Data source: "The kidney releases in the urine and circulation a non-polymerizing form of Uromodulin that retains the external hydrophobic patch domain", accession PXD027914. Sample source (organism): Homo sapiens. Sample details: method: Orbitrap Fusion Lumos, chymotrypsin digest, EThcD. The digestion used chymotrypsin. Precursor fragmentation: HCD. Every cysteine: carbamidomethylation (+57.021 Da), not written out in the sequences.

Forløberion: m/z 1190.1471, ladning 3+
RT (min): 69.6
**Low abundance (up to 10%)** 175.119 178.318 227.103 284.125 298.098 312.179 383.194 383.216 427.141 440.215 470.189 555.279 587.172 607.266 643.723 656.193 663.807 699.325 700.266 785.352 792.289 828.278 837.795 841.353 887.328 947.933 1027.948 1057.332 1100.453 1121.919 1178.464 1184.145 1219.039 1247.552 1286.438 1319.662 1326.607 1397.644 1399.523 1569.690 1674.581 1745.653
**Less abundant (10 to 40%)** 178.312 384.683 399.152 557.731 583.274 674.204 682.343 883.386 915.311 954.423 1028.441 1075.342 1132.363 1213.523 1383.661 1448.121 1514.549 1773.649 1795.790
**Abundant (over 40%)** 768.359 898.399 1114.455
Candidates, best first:
* HCECSPGSCGPGLDCVPEGDALVCADPCQAHR (prob. 99%)
Mods: only the fixed ones; Calculated monoisotopic mass: 3567.4152 Da; Precursor mass error: +1.2 ppm; Share of listed intensity explained: 89%; Cleavages seen: 24 of 31; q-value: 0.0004; Species: Homo sapiens; Measured neutral mass: 3567.419 Da; Residues the ladder does not order: H1-C2, P6-G7, P11-G12, P17-E18, G19-D20, P27-Q29
Ion assignments:
mz,ion
175.12,y1+
312.18,y2+
383.22,y3+
768.36,y6+
384.68,y6++
883.39,y7+
954.42,y8+
1114.46,y9+
557.73,y9++
1213.52,y10+
607.27,y10++
1326.61,y11+
663.81,y11++
1397.64,y12+
699.33,y12++
1569.69,y14+
785.35,y14++
1795.79,y16+
898.40,y16++
947.93,y17++
1027.95,y18++
1219.04,y22++
1247.55,y23++
1448.12,y27++
298.10,b2+
427.14,b3+
587.17,b4+
674.20,b5+
828.28,b7+
915.31,b8+
1075.34,b9+
1132.36,b10+
1286.44,b12+
643.72,b12++
1399.52,b13+
700.27,b13++
1514.55,b14+
1674.58,b15+
837.80,b15++
1773.65,b16+
887.33,b16++
1121.92,b21++
1178.46,b22++
841.35,y15-NH3++
656.19,b5-H2O+
1057.33,b9-H2O+
1745.65,a16+
1184.15,precursor-H2O+++
227.10,PE internal
284.13,PEG internal
383.19,PGLD internal
399.15,PEGD internal
470.19,PEGDA internal
583.27,PEGDAL internal